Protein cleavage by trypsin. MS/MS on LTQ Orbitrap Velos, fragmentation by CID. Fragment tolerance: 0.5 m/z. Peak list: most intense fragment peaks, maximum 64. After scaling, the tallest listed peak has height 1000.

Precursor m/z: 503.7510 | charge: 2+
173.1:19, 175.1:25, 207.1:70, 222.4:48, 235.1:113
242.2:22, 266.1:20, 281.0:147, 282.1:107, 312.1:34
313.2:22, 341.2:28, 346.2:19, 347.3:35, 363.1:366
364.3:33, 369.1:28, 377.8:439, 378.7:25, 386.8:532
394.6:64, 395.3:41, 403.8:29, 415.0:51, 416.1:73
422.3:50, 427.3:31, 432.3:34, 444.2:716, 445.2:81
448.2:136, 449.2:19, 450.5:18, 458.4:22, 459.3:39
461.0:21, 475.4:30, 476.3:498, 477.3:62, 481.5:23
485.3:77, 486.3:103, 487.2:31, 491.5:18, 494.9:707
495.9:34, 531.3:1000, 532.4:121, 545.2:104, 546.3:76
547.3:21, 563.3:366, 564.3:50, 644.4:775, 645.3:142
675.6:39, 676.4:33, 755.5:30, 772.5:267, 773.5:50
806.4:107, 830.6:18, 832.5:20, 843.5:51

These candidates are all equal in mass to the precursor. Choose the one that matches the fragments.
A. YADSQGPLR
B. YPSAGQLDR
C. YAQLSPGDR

Which one? C, YAQLSPGDR.

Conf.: 99%
Peak labels:
m/z 175.1: y1
m/z 207.1: a2
m/z 235.1: b2
m/z 346.2: b3-NH3
m/z 347.3: y3
m/z 363.1: b3
m/z 364.3: b3 13C
m/z 386.8: y7^2+
m/z 422.3: y8^2+
m/z 427.3: y4-NH3
m/z 444.2: y4
m/z 445.2: y4 13C
m/z 459.3: b4-NH3
m/z 476.3: b4
m/z 477.3: b4 13C
m/z 494.9: precursor-H2O^2+
m/z 531.3: y5
m/z 532.4: y5 13C
m/z 545.2: b5-H2O
m/z 563.3: b5
m/z 564.3: b5 13C
m/z 644.4: y6
m/z 645.3: y6 13C
m/z 755.5: y7-NH3
m/z 772.5: y7
m/z 773.5: y7 13C
m/z 832.5: b8
m/z 843.5: y8